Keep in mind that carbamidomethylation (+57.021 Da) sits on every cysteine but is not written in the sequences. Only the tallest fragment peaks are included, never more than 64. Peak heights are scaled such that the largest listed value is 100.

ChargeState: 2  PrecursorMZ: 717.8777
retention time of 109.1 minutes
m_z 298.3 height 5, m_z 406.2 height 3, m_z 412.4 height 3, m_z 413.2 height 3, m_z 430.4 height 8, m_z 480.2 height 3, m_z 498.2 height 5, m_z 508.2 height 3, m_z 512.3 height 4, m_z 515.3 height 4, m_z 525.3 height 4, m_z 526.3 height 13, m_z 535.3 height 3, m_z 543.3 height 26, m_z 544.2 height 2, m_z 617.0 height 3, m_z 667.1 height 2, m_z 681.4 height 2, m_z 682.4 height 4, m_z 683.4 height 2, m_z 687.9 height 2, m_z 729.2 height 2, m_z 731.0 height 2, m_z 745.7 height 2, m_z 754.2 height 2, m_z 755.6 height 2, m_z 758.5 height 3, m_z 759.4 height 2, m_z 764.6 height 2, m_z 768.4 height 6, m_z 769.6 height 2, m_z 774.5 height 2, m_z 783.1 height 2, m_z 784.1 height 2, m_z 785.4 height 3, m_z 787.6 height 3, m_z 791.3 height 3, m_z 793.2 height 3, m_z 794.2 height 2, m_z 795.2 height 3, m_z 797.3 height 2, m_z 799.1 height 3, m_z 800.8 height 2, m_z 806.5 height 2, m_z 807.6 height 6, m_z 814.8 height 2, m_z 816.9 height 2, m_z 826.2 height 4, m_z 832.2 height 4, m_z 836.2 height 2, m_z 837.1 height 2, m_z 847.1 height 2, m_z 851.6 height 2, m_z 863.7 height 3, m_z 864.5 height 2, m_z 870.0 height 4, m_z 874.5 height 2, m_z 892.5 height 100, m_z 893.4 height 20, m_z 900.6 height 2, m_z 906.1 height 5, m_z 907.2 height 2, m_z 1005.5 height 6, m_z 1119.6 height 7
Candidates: {"DSLNIPFLETSAK": "near certain, 99%"}
Calculated monoisotopic mass: 1433.7402 Da
Error: +0.4 ppm
Share of listed intensity explained: 60%
Bond coverage: 5 of 12
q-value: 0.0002
Protein: GTP-binding protein ypt1 (ypt1, P11620)
Position in protein: 141-153
Organism: Schizosaccharomyces pombe
Precursor neutral mass: 1433.741 Da
Peak identities:
m_z 298.3 height 5 label unknown, m_z 406.2 height 3 label y_4, m_z 412.4 height 3 label unknown, m_z 413.2 height 3 label b_4-NH3, m_z 430.4 height 8 label b_4, m_z 480.2 height 3 label unknown, m_z 498.2 height 5 label unknown, m_z 508.2 height 3 label unknown, m_z 512.3 height 4 label unknown, m_z 515.3 height 4 label a_5, m_z 525.3 height 4 label b_5-H2O, m_z 526.3 height 13 label b_5-NH3, m_z 535.3 height 3 label y_5, m_z 543.3 height 26 label b_5, m_z 544.2 height 2 label b_5 isotope, m_z 617.0 height 3 label unknown, m_z 667.1 height 2 label unknown, m_z 681.4 height 2 label unknown, m_z 682.4 height 4 label unknown, m_z 683.4 height 2 label unknown, m_z 687.9 height 2 label unknown, m_z 729.2 height 2 label unknown, m_z 731.0 height 2 label unknown, m_z 745.7 height 2 label unknown, m_z 754.2 height 2 label unknown, m_z 755.6 height 2 label unknown, m_z 758.5 height 3 label unknown, m_z 759.4 height 2 label unknown, m_z 764.6 height 2 label unknown, m_z 768.4 height 6 label unknown, m_z 769.6 height 2 label unknown, m_z 774.5 height 2 label unknown, m_z 783.1 height 2 label unknown, m_z 784.1 height 2 label unknown, m_z 785.4 height 3 label unknown, m_z 787.6 height 3 label unknown, m_z 791.3 height 3 label unknown, m_z 793.2 height 3 label unknown, m_z 794.2 height 2 label unknown, m_z 795.2 height 3 label unknown, m_z 797.3 height 2 label unknown, m_z 799.1 height 3 label unknown, m_z 800.8 height 2 label unknown, m_z 806.5 height 2 label unknown, m_z 807.6 height 6 label unknown, m_z 814.8 height 2 label unknown, m_z 816.9 height 2 label unknown, m_z 826.2 height 4 label unknown, m_z 832.2 height 4 label unknown, m_z 836.2 height 2 label unknown, m_z 837.1 height 2 label unknown, m_z 847.1 height 2 label unknown, m_z 851.6 height 2 label unknown, m_z 863.7 height 3 label unknown, m_z 864.5 height 2 label unknown, m_z 870.0 height 4 label unknown, m_z 874.5 height 2 label y_8-H2O, m_z 892.5 height 100 label y_8, m_z 893.4 height 20 label y_8 isotope, m_z 900.6 height 2 label b_8, m_z 906.1 height 5 label unknown, m_z 907.2 height 2 label unknown, m_z 1005.5 height 6 label y_9, m_z 1119.6 height 7 label y_10

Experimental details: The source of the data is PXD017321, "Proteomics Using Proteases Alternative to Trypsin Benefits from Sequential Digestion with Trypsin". Organism: Schizosaccharomyces pombe OY26. Sample conditions: strain: oy26; material: whole cell lysate; extract: in-gel digest with AspN. Digestion of the proteins employed Asp-N. Tandem mass spectra were obtained on LTQ Orbitrap Elite by means of CID fragmentation. Low-resolution MS/MS; allow 0.5 m/z on fragment masses.